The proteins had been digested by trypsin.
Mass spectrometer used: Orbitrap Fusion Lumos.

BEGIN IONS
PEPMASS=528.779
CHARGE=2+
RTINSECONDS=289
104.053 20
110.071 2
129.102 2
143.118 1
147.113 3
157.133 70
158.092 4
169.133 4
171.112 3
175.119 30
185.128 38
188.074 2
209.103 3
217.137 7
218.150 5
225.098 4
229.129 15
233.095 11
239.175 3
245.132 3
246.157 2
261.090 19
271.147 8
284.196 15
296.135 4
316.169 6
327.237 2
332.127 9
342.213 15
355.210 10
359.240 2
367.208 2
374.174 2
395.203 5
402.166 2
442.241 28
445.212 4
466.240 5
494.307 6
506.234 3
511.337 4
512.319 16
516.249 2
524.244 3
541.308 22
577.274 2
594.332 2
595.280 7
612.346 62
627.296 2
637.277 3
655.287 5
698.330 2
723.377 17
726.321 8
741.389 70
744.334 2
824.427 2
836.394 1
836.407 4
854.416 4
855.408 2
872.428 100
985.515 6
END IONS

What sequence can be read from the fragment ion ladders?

Precursor m/z = 528.779, charge = 2+, neutral mass = 1055.543 Da.

y series, read from the C-terminus, beginning at water plus a proton (19.018):
y1 147.113: +128.095 = K
y2 218.150: +71.037 = A
y3 355.210: +137.060 = H
y4 442.241: +87.031 = S
y5 541.308: +99.067 = V
y6 612.346: +71.038 = A
y7 741.389: +129.043 = E
y8 872.428: +131.039 = M
y9 985.515: +113.087 = L/I
MH+ minus the last y ion: 71.04 = A

Here is the b series, read from the N-terminus and starting from a proton (1.007):
b2 185.128: +184.121 = a gap that could be A + L/I
b3 316.169: +131.041 = M
b4 445.212: +129.043 = E
b5 516.249: +71.037 = A

Answer: the peptide is ALMEAVSHAK, with calculated mass 1055.543 Da. Caveat: nothing in these steps tells L from I.

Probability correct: 99%
Peaks accounted for: 872.428 is y8; 741.389 is y7; 157.133 is a2; 612.346 is y6; 185.128 is b2; 442.241 is y4; 541.308 is y5; 104.053 is imm(M); 261.090 is internal ME; 723.377 is y7-H2O; 233.095 is internal ME-CO; 355.210 is y3; 332.127 is internal MEA; 217.137 is internal LM-CO; 985.515 is y9; 316.169 is b3; 218.150 is y2; 395.203 is internal AVSH; 854.416 is y8-H2O; 445.212 is b4; 296.135 is internal SHA; 225.098 is internal SH; 147.113 is y1; 209.103 is internal HA; 171.112 is internal AV; 245.132 is internal LM; 110.071 is imm(H); 516.249 is b5; 374.174 is internal LME; 594.332 is y6-H2O; 129.102 is y1-H2O; 855.408 is y8-NH3; 143.118 is internal AV-CO